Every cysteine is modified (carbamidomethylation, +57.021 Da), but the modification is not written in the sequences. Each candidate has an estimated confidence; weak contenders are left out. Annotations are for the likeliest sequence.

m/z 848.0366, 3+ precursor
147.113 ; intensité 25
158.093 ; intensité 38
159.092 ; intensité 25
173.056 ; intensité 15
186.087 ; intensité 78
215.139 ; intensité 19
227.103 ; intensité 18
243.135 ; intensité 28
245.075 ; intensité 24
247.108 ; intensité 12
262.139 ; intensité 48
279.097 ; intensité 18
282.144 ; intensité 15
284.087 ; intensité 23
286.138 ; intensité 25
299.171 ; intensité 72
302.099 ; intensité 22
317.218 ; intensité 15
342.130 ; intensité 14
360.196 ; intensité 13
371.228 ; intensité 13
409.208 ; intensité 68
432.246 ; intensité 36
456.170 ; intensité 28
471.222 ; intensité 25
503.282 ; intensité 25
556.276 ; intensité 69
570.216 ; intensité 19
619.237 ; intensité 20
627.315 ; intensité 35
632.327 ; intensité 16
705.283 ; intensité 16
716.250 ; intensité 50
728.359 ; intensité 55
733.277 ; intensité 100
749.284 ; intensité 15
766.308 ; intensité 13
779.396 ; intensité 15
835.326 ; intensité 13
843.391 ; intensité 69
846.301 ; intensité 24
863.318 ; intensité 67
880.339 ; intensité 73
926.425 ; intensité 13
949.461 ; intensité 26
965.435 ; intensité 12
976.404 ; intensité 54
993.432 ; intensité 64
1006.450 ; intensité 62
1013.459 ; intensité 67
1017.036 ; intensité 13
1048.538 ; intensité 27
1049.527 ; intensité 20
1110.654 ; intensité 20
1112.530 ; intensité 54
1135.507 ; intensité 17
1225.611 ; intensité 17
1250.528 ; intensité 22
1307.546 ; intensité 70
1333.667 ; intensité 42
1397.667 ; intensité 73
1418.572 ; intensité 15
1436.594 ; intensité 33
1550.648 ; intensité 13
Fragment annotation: {"y1+ +K": 147.113, "y2+ +D": 262.139, "y3+ +F": 409.208, "y4+ +F": 556.276, "y5+ +A": 627.315, "y6+ +T": 728.359, "y7+ +D": 843.391, "y8+ +Y": 1006.450, "y9+ +E": 1135.507, "y10+ +D": 1250.528, "y11+ +G": 1307.546, "y12+ +E": 1436.594, "b4+": 456.170, "b5+ +N": 570.216, "b6+ +Y": 733.277, "b7+ +F": 880.339, "b8+ +I": 993.432, "y12-H2O+": 1418.572, "b6-NH3+": 716.250, "b7-NH3+": 863.318, "b8-NH3+": 976.404, "a6+": 705.283, "a8+": 965.435, "internal-GD": 173.056, "internal-IE-CO": 215.139, "internal-PE": 227.103, "internal-IE": 243.135, "internal-ED": 245.075, "internal-YD": 279.097, "internal-EGD-H2O": 284.087, "internal-EGD": 302.099, "internal-PED": 342.130, "internal-PEDNY": 619.237, "internal-PEDNYF": 766.308}
Candidates:
1. NPEDNYFIIEGDEYDTAFFDK [0.99]
PTMs: none
Chemical formula: C116H156N24O41
Mass error: +0.8 ppm
Explained intensity: 60%
Bond coverage: 17 of 20
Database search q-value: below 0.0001
Taxon: Bdellovibrio bacteriovorus
Neutral mass: 2541.088 Da
Order not fixed by the main ion series: N1-D4

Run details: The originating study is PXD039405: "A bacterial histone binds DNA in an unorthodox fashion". Recorded for this sample: organism: Bdellovibrio bacteriovorus; material: cells; extract: whole cell extract; method: Q Exactive, HCD, 120 min gradient. Enzymatic digestion was performed using trypsin. Peptide fragmentation: HCD.